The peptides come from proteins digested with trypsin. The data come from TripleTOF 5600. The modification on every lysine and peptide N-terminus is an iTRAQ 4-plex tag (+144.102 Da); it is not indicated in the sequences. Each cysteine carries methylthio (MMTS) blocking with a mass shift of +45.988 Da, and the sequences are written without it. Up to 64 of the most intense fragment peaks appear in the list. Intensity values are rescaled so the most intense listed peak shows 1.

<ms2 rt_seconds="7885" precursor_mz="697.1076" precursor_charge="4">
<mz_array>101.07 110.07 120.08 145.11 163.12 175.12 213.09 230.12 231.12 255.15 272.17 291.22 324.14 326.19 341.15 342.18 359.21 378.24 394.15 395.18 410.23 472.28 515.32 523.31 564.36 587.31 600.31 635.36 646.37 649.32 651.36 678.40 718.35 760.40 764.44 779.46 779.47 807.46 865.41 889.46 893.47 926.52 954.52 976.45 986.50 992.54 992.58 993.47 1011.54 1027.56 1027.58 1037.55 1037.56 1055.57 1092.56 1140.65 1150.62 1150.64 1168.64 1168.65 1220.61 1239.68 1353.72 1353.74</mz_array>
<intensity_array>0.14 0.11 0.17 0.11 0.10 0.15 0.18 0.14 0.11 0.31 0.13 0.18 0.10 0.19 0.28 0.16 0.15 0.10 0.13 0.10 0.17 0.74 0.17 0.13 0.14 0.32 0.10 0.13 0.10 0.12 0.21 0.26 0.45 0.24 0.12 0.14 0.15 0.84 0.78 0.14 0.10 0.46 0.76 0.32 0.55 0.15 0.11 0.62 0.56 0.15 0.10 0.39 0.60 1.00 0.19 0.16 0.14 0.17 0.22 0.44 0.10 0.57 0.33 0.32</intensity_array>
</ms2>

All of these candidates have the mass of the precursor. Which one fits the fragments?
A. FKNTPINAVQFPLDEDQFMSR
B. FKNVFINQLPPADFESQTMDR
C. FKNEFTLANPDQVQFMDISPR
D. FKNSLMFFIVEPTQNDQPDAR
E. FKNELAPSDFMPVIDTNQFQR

Answer: C, FKNEFTLANPDQVQFMDISPR. Matched b and y ions per candidate: 2 for A, 1 for B, 16 for C, 1 for D and 2 for E.

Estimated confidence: high, 99%
Identified fragments:
* 175.12 = y1
* 272.17 = y2
* 359.21 = y3
* 472.28 = y4
* 587.31 = y5
* 718.35 = y6
* 865.41 = y7
* 993.47 = y8
* 1092.56 = y9
* 1220.61 = y10
* 564.36 = b2
* 678.40 = b3
* 807.46 = b4
* 954.52 = b5
* 1055.57 = b6
* 1168.65 = b7
* 1239.68 = b8
* 1353.74 = b9
* 255.15 = y2-17
* 342.18 = y3-17
* 976.45 = y8-17
* 1037.56 = b6-18
* 1150.64 = b7-18
* 779.46 = a4
* 926.52 = a5
* 120.08 = imm(F)